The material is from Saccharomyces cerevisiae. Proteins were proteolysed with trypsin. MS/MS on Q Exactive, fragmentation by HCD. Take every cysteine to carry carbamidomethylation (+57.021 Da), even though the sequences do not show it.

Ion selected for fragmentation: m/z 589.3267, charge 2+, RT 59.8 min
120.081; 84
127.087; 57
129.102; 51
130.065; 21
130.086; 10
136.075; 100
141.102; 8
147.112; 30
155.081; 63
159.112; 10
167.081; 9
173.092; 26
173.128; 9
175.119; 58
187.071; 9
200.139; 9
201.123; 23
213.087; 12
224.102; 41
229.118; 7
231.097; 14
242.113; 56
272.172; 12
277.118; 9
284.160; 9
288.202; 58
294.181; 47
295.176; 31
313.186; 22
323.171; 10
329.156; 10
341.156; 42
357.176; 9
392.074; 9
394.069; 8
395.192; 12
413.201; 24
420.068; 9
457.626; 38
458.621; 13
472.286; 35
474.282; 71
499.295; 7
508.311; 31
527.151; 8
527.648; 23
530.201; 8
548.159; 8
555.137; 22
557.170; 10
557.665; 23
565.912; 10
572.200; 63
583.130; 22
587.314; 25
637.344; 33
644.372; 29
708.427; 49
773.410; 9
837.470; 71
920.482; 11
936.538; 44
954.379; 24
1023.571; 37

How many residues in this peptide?
Residue count: 11.

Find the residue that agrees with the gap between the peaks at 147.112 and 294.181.
Observed 147.069, residue mass 147.068, matched to phenylalanine (F).

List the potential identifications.
GPSVETVTIFK
Reliability: 0.99
Lower-ranked matches: none

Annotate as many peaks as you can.
120.081 → Imm-F
127.087 → a_2
129.102 → y_1-H2O
130.086 → y_1-NH3
147.112 → y_1
155.081 → b_2
224.102 → b_3-H2O
242.113 → b_3
284.160 → int PSV
294.181 → y_2
323.171 → b_4-H2O
413.201 → int PSVE
508.311 → y_4
708.427 → y_6
837.470 → y_7
936.538 → y_8
1023.571 → y_9